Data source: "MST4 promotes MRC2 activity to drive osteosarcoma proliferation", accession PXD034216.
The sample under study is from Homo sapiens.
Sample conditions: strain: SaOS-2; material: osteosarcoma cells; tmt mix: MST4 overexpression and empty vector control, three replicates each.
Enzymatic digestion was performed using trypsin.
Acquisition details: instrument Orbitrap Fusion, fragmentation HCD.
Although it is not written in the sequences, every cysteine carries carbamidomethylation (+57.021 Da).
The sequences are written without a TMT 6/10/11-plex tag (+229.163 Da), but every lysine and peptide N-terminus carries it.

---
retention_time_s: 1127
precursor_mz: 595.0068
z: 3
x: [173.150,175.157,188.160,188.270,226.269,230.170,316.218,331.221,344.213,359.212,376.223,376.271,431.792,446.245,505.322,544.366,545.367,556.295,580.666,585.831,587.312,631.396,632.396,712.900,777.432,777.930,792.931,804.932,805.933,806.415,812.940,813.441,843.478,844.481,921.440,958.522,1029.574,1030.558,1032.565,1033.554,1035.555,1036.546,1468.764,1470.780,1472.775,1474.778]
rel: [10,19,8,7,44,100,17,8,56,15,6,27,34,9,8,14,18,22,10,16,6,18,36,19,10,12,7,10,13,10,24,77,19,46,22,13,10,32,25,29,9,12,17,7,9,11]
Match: ESSTTADKEK [very high]
Molecular formula: C67[13C]12H134N15[15N]3O27 | Intensity explained: 26% | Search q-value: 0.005 | Source protein: Protein MON2 homolog (MON2, Q7Z3U7) | Location: 1081-1090 | Species: Homo sapiens | Observed mass: 1781.999 Da
Peak annotations: 230.170 (whole tag), 431.792 (y3 2+), 376.271 (y1), 921.440 (b7), 712.900 (y9 2+), 359.212 (b1), 806.415 (b6), 446.245 (b2), 505.322 (y2), 331.221 (a1)